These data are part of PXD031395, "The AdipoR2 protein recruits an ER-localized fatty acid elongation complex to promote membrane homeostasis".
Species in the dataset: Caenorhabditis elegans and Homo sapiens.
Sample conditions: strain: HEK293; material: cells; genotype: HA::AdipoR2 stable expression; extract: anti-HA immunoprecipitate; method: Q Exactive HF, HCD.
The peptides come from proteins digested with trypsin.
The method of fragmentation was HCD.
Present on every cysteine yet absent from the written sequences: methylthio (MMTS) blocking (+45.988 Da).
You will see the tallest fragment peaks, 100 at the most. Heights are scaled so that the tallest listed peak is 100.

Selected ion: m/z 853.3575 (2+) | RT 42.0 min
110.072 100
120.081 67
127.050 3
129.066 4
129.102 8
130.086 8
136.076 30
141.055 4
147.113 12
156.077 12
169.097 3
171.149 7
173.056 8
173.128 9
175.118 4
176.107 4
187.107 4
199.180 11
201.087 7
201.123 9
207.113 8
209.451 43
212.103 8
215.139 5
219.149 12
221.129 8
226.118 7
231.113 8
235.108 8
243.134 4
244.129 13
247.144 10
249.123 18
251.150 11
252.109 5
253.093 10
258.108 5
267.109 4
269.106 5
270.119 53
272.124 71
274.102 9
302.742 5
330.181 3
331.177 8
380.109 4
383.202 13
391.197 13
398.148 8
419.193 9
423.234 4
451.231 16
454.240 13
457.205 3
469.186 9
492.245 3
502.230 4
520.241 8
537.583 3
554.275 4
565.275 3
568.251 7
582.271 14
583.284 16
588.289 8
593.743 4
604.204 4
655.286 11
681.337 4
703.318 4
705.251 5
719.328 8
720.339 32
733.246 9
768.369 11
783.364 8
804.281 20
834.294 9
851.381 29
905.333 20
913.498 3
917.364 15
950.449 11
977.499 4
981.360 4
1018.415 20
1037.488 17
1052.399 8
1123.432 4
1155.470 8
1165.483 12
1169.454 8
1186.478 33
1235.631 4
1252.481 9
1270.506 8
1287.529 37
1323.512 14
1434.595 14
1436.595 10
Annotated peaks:
270.12	y2
383.20	y3
454.24	y4
583.28	y5
720.34	y6
851.38	y7
950.45	y8
1037.49	y9
1186.48	y10
593.74	y10^2
1287.53	y11
1434.60	y12
173.06	b2
272.12	b3
419.19	b4
520.24	b5
1123.43	b10
1252.48	b11
1323.51	b12
1436.60	b13
252.11	y2-H2O
253.09	y2-NH3
565.28	y5-H2O
703.32	y6-NH3
1169.45	y10-NH3
1270.51	y11-NH3
502.23	b5-H2O
244.13	a3
391.20	a4
492.25	a5
169.10	int SV-H2O
187.11	int SV
201.09	int EA
219.15	int VF-CO
221.13	int FT-CO
231.11	int FT-H2O
247.14	int VF
249.12	int FT
251.15	int LH
267.11	int HE
269.11	int MH
398.15	int MHE
451.23	int HEAL
469.19	int MHEA
110.07	H immonium
120.08	F immonium
Top candidate: GDVFTCSVMHEALHN (confidence 99%)
Mods: only the fixed ones | Formula: C71H108N20O23S3 | Bonds covered: 12 of 14 | Specificity: one end was not made by the enzyme